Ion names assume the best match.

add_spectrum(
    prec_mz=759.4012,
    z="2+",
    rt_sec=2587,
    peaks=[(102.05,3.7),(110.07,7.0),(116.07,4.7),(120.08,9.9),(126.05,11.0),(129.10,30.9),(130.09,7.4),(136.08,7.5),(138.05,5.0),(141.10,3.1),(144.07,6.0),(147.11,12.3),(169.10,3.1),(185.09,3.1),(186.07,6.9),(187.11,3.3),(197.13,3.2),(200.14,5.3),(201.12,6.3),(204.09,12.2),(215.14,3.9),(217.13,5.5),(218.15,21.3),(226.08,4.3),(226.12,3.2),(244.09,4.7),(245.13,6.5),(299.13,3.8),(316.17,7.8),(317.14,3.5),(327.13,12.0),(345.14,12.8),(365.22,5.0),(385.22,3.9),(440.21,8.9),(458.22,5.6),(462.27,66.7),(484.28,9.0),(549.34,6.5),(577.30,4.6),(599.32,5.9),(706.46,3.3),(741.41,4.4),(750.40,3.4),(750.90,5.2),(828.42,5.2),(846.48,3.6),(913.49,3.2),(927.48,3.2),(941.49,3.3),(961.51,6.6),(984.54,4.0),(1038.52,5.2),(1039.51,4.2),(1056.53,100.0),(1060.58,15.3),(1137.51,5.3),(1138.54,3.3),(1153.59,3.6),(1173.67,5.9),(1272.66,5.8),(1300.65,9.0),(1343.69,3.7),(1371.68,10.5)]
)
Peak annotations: 102.05 (a1); 120.08 (immonium F); 129.10 (y1-18); 130.09 (y1-17); 147.11 (y1); 197.13 (int(TI-18)); 200.14 (y2-18); 201.12 (y2-17); 215.14 (int(TI)); 217.13 (int(PF-28)); 218.15 (y2); 226.08 (b2-18); 244.09 (b2); 245.13 (int(PF)); 316.17 (int(PFA)); 317.14 (a3); 327.13 (b3-18); 345.14 (b3); 365.22 (y3); 385.22 (int(DRI)); 440.21 (b4-18); 458.22 (b4); 462.27 (y4); 577.30 (y5); 750.40 (precursor-18^2); 750.90 (precursor-18^2 iso1); 828.42 (b7); 846.48 (y7); 961.51 (y8); 1038.52 (b9-18); 1056.53 (b9); 1060.58 (y9); 1153.59 (b10); 1173.67 (y10); 1272.66 (a11); 1300.65 (b11); 1343.69 (a12); 1371.68 (b12)
Proposed peptides:
1) [+42.0106]-SNTIVDRIDPFAK	99%
Formula: C67H108N18O22
Calculated mass: 1516.7886 Da
Precursor error: -0.5 ppm
Explained intensity: 76%
Cleavages seen: 11 of 12
Neutral mass: 1516.788 Da
Stretches of unproven order: S1-N2

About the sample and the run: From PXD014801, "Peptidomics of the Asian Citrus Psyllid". Sample from Diaphorina citri. Protease: none. Instrument | Orbitrap Fusion Lumos.